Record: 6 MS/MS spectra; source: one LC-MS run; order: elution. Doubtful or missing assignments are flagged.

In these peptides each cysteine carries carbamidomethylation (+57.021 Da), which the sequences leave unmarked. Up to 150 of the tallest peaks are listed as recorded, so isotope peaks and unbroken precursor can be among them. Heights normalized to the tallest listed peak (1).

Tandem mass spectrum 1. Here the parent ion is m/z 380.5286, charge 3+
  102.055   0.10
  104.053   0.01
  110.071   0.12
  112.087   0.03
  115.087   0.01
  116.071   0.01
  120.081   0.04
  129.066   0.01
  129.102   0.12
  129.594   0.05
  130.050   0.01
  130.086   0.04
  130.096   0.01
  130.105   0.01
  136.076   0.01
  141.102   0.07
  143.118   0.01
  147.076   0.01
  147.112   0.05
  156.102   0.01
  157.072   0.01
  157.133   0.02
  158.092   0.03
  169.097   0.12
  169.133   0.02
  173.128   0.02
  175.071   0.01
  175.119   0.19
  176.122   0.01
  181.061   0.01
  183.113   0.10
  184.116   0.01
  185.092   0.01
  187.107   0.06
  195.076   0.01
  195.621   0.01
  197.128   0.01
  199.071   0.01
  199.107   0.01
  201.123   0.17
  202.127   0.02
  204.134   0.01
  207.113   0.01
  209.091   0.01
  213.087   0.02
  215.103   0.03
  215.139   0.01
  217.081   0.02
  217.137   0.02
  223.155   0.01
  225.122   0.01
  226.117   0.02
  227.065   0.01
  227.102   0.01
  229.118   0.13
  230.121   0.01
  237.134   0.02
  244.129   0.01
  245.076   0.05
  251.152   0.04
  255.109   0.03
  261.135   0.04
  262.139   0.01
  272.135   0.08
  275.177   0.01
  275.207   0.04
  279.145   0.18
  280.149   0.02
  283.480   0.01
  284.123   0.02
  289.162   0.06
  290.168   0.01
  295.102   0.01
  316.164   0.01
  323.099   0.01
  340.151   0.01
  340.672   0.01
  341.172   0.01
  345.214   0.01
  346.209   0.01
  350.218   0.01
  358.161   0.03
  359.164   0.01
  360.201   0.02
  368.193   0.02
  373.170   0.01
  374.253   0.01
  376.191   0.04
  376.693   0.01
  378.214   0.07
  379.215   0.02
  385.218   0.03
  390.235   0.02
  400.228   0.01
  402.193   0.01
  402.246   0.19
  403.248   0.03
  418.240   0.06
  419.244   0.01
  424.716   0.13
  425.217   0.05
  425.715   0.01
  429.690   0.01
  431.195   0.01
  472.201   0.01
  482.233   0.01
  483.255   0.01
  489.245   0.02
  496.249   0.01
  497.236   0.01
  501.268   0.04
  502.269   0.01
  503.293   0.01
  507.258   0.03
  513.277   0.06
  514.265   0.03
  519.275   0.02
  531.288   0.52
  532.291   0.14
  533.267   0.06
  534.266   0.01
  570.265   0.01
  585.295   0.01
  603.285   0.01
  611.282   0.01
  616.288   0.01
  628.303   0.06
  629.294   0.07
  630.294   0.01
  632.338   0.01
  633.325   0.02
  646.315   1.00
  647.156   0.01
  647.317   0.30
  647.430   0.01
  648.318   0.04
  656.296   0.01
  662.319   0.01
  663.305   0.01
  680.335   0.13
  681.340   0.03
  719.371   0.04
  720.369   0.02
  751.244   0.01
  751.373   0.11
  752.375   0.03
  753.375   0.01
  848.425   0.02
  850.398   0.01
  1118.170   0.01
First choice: (+27.99)-LHVENEDKK
Match confidence: highly likely, 85%
Molecular formula: C48H78N14O18
Mass error: +1.9 ppm
Intensity explained: 18%
Bonds covered: 7 of 8
Residues the ladder does not order: L1-H2
Fragment matches: 279.145 is b2, 110.071 is immonium H, 129.102 is y1-18, 102.055 is immonium E, 378.214 is b3, 187.107 is y3-17^2+, 129.594 is y2-17^2+, 147.112 is y1, 251.152 is a2, 501.268 is y4-18, 261.135 is b2-18, 275.207 is y2, 130.086 is y1-17, 507.258 is b4, 360.201 is b3-18, 280.149 is b2 iso1, 519.275 is y4, 390.235 is y3, 489.245 is b4-18, 633.325 is y5, 379.215 is b3 iso1, 195.621 is y3^2+, 350.218 is a3, 603.285 is b5-18, 262.139 is b2-18 iso1, 130.096 is y2-17^2+ iso1, 373.170 is y6-17^2+, 497.236 is b8^2+, 616.288 is y5-17, 502.269 is y4-18 iso1

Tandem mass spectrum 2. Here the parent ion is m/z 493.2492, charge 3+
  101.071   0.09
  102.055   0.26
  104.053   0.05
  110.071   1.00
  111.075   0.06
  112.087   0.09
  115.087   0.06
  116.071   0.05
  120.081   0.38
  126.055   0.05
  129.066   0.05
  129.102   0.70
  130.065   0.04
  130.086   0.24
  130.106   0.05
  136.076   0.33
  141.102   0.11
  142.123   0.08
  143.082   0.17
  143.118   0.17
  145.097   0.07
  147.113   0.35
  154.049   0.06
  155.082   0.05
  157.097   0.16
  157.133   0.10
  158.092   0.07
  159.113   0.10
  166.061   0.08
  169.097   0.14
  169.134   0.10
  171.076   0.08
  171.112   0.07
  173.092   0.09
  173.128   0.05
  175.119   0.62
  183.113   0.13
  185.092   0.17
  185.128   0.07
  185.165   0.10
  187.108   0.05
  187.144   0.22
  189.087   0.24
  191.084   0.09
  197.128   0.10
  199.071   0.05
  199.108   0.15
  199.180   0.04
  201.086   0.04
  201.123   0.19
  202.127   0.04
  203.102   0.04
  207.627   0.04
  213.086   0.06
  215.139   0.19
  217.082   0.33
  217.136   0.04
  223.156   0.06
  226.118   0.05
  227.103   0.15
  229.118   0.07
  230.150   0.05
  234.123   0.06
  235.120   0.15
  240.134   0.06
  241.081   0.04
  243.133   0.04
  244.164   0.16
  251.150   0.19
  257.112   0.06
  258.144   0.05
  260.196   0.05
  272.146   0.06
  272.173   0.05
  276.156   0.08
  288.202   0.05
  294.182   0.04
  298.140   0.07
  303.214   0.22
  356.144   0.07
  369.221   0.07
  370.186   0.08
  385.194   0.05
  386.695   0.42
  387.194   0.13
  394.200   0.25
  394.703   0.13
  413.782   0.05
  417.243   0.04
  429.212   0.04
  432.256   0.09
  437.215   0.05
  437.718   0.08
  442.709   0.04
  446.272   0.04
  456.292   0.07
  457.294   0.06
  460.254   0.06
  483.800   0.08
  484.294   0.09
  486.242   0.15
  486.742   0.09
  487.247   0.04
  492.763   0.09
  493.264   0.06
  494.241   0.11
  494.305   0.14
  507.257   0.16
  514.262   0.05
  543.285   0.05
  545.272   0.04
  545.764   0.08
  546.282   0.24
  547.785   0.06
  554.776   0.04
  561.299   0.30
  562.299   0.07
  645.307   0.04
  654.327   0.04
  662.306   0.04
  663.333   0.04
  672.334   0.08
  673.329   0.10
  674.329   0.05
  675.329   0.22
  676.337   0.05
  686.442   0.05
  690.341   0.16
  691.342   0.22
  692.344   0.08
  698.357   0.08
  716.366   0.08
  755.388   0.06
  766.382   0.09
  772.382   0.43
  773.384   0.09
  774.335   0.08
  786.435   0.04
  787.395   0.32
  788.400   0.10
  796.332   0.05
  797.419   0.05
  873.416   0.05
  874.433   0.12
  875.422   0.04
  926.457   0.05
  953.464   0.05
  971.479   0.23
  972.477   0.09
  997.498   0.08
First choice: (+27.99)-DLLHPSPEEEKR
Match confidence: more likely than not, 80%
Fragment matches: 110.071 is immonium H, 175.119 is y1, 787.395 is y6, 561.299 is y4, 102.055 is immonium E, 394.200 is y6^2+, 971.479 is y8, 691.342 is b6, 303.214 is y2, 690.341 is y5, 507.257 is b4, 486.242 is y8^2+, 394.703 is y6^2+ iso1, 874.433 is y7, 673.329 is b6-18, 788.400 is y6 iso1, 432.256 is y3, 112.087 is immonium R-17, 486.742 is y8^2+ iso1, 972.477 is y8 iso1, 545.764 is y9-18^2+, 692.344 is b6 iso1, 672.334 is y5-18, 370.186 is y9^3+, 437.718 is y7^2+, 356.144 is PEE internal, 562.299 is y4 iso1, 158.092 is y1-17, 229.118 is a2, 272.146 is y4-18^2+, 111.075 is immonium H iso1, 257.112 is b2, 385.194 is y6-18^2+, 674.329 is b6-18 iso1, 953.464 is y8-18, 543.285 is y4-18, 554.776 is y9^2+, 487.247 is y8^2+ iso2, 207.627 is y3-18^2+

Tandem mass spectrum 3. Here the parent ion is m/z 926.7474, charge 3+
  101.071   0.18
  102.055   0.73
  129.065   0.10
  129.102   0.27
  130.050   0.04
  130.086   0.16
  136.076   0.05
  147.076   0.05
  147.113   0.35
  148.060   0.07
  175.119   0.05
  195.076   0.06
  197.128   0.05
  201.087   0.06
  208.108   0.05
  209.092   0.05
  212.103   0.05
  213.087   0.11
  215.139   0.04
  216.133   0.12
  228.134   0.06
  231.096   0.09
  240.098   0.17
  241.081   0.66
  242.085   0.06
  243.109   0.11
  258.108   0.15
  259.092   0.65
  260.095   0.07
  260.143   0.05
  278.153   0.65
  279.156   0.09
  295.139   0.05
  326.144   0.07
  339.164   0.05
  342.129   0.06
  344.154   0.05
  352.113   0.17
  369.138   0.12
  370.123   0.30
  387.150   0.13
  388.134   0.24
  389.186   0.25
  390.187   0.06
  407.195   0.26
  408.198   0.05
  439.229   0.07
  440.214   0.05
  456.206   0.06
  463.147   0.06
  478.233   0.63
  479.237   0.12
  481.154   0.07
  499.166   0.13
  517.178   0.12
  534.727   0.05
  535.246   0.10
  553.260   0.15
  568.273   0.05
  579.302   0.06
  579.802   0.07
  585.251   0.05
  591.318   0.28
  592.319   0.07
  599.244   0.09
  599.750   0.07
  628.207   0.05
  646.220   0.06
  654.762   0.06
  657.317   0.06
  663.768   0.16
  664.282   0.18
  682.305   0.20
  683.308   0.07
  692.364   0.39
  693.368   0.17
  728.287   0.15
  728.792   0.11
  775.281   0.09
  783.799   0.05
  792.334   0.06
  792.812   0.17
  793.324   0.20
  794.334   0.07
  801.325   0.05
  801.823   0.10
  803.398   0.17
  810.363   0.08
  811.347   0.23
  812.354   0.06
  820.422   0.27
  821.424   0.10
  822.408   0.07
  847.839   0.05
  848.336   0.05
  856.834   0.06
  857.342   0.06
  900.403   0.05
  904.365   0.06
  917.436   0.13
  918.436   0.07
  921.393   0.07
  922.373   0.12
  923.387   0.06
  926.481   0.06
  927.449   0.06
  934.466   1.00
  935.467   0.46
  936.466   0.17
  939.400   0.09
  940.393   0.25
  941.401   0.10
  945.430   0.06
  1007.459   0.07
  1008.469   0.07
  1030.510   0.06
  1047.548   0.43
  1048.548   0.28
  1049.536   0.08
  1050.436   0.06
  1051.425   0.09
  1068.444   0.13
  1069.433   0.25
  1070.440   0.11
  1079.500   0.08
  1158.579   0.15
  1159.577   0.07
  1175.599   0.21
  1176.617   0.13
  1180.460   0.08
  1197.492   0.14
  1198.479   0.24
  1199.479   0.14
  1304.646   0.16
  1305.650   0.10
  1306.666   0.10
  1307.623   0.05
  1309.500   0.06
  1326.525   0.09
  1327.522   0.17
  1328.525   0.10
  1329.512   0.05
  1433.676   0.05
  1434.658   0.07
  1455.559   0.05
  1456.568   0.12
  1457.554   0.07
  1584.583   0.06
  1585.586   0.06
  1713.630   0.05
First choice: QPSKEEEEEEEEEQLNQTLAEMK with an M+1 precursor
Match confidence: highly likely, 90%
Molecular formula: C113H181N29O50S
Intensity explained: 78%
Bonds covered: 11 of 22
Residues the ladder does not order: Q1-E12
Fragment matches: 934.466 is y8, 102.055 is immonium E, 241.081 is EE-18 internal, 259.092 is EE internal, 278.153 is y2, 478.233 is y4, 935.467 is y8 iso1, 1047.548 is y9, 692.364 is y6, 147.113 is y1, 370.123 is EEE-18 internal, 1048.548 is y9 iso1, 591.318 is y5, 820.422 is y7, 129.102 is y1-18, 407.195 is y3, 1069.433 is b9-17, 389.186 is y3-18, 940.393 is b8-17, 388.134 is EEE internal, 1198.479 is b10-17, 811.347 is b7-17, 1175.599 is y10, 682.305 is b6-17, 101.071 is a1, 803.398 is y7-17, 1327.522 is b11-17, 936.466 is y8 iso2, 693.368 is y6 iso1, 240.098 is EQ-18 internal, 792.812 is b13-18^2+, 663.768 is b11-18^2+, 130.086 is y1-17, 1304.646 is y11, 258.108 is EQ internal, 728.287 is b12-18^2+, 553.260 is b5-17, 1158.579 is y10-17, 1197.492 is b10-18, 1199.479 is b10-17 iso1, 1068.444 is b9-18, 387.150 is EEQ internal, 917.436 is y8-17, 517.178 is EEEE internal, 369.138 is EEQ-18 internal, 1456.568 is b12-17, 479.237 is y4 iso1, 216.133 is SK internal, 728.792 is b12-18^2+ iso1, 243.109 is NQ internal, 1070.440 is b9-17 iso1, 1305.650 is y11 iso1, 821.424 is y7 iso1, 1328.525 is b11-17 iso1, 801.823 is b13^2+, 941.401 is b8-17 iso1, 599.244 is b10-18^2+, 939.400 is b8-18, 231.096 is EE-28 internal, 279.156 is y2 iso1, 1326.525 is b11-18, 810.363 is b7-18, 260.095 is EE internal iso1, 579.802 is y10-18^2+ iso1, 592.319 is y5 iso1, 918.436 is y8-17 iso1, 1159.577 is y10-17 iso1, 326.144 is NQT-18 internal, 683.308 is b6-17 iso1, 599.750 is b10-18^2+ iso1, 812.354 is b7-17 iso1, 228.134 is LN internal, 201.087 is AE internal, 856.834 is b14-18^2+, 390.187 is y3-18 iso1, 857.342 is b14-18^2+ iso1, 579.302 is y10-18^2+, 242.085 is EE-18 internal iso1, 534.727 is b9-18^2+, 209.092 is b2-17, 197.128 is TL-18 internal, 260.143 is y2-18, 208.108 is b2-18, 408.198 is y3 iso1, 295.139 is b3-18, 344.154 is NQT internal, 215.139 is TL internal

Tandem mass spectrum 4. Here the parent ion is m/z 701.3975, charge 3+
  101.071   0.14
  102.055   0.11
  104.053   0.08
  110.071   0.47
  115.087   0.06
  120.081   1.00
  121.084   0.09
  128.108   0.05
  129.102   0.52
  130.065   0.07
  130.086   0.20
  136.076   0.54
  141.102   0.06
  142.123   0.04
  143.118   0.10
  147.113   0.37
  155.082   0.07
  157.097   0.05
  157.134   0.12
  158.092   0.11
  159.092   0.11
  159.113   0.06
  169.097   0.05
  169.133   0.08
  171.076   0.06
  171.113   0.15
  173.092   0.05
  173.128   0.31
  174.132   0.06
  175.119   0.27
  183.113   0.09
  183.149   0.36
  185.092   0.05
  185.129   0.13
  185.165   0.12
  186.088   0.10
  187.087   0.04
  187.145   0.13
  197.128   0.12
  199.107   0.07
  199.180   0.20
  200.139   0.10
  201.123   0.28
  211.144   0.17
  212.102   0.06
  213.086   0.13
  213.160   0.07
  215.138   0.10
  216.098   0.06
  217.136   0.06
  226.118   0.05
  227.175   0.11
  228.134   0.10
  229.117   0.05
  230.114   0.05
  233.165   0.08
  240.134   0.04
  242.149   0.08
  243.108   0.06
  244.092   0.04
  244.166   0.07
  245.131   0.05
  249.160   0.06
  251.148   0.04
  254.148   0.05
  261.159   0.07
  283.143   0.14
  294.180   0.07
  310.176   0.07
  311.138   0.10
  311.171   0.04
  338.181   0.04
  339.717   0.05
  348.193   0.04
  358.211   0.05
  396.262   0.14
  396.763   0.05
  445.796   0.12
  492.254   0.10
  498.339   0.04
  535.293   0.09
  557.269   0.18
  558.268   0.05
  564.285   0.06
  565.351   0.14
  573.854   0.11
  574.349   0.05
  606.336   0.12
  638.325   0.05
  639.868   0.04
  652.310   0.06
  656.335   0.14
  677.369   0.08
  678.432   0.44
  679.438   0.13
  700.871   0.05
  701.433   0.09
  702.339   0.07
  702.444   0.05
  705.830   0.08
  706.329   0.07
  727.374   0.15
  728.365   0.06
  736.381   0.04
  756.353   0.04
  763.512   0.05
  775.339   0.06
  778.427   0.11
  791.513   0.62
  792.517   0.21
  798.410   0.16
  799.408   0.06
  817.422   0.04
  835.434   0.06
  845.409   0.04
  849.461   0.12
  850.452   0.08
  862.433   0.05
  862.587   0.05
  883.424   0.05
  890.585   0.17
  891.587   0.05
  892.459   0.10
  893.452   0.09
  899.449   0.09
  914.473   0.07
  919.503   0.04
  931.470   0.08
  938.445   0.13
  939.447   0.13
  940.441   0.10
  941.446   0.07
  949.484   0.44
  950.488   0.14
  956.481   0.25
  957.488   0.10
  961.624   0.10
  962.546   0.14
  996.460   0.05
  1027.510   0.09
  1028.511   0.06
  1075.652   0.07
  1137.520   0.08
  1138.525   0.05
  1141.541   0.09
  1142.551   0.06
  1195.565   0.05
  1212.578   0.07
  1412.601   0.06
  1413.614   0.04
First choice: (+27.99)-GRLPLLLVANAGTAAVGHTDK
Match confidence: about even, 40%
Fragment matches: 791.513 is b7, 129.102 is y1-18, 110.071 is immonium H, 678.432 is b6, 147.113 is y1, 956.481 is y10, 792.517 is b7 iso1, 130.086 is y1-17, 557.269 is y5, 890.585 is b8, 798.410 is y8, 727.374 is y7, 565.351 is b5, 396.262 is b7^2+, 656.335 is y6, 939.447 is y10-17, 679.438 is b6 iso1, 445.796 is b8^2+, 573.854 is b11^2+, 957.488 is y10 iso1, 961.624 is b9, 228.134 is AVG internal, 899.449 is y9, 1027.510 is y11, 242.149 is AAV internal, 1212.578 is y13, 1075.652 is b10, 799.408 is y8 iso1, 212.102 is AGT-18 internal, 1028.511 is y11 iso1, 243.108 is NAG internal, 173.092 is y3-18^2+, 230.114 is AGT internal, 891.587 is b8 iso1, 558.268 is y5 iso1, 396.763 is b7^2+ iso1, 638.325 is y6-18, 862.587 is a8, 339.717 is b6^2+, 1195.565 is y13-17, 338.181 is b3-17

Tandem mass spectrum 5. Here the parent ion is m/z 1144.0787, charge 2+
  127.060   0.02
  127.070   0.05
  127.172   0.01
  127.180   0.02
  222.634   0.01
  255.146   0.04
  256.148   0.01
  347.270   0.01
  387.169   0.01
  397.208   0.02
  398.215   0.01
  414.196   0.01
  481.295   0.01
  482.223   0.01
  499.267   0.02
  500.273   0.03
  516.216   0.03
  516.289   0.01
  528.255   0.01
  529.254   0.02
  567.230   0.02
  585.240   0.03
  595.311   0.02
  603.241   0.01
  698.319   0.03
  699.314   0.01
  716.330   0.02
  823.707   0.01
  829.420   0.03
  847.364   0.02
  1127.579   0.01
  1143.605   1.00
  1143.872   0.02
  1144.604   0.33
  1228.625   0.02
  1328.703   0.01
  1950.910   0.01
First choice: (+27.99)-LMNESLMLVTALNPHIGYDK
Match confidence: highly likely, 90%
Molecular formula: C101H163N25O31S2
Mass error: +1.8 ppm
Intensity explained: 13%
Bonds covered: 10 of 19
Residues the ladder does not order: L1-N3, L8-V9, A11-N13, P14-H15, G17-K20
Fragment matches: 698.319 is b6-18, 829.420 is y7, 585.240 is b5-18, 516.216 is b4, 1228.625 is y11, 716.330 is b6, 847.364 is b7, 595.311 is y5, 482.223 is y4, 1127.579 is y10, 387.169 is b3, 603.241 is b5

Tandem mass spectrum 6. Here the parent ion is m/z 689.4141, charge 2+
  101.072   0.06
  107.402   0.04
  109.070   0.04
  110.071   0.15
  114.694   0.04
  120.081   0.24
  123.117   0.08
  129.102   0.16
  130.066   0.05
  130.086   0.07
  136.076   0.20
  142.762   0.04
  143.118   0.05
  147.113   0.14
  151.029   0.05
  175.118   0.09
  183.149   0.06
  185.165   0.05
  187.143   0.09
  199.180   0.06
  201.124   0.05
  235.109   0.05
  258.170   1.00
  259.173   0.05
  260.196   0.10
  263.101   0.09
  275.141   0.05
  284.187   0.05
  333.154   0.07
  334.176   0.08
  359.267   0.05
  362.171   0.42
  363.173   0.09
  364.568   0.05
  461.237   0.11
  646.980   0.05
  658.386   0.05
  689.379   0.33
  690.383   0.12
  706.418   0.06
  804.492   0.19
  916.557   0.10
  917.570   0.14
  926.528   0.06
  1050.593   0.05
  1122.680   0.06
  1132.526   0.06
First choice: (+27.99)-AYVVLGQFLVLK
Match confidence: highly likely, 85%
Molecular formula: C68H108N14O16
Mass error: +5.0 ppm
Intensity explained: 42%
Bonds covered: 7 of 11
Residues the ladder does not order: A1-Y2, G6-L9
Fragment matches: 362.171 is b3, 120.081 is immonium F, 136.076 is immonium Y, 804.492 is y7, 129.102 is y1-18, 147.113 is y1, 917.570 is y8, 461.237 is b4, 260.196 is y2, 263.101 is b2, 363.173 is b3 iso1, 334.176 is a3, 333.154 is GQF internal, 130.086 is y1-17, 101.072 is immonium Q, 235.109 is a2, 359.267 is y3

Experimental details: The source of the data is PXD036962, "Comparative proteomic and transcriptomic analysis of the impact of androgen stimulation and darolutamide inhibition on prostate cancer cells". The sample was obtained from Homo sapiens. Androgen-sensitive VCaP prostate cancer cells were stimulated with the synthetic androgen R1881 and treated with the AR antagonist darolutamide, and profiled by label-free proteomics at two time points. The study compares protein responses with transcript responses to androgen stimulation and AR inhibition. Digestion protease: trypsin. Instrument and fragmentation method: Q Exactive Plus, HCD.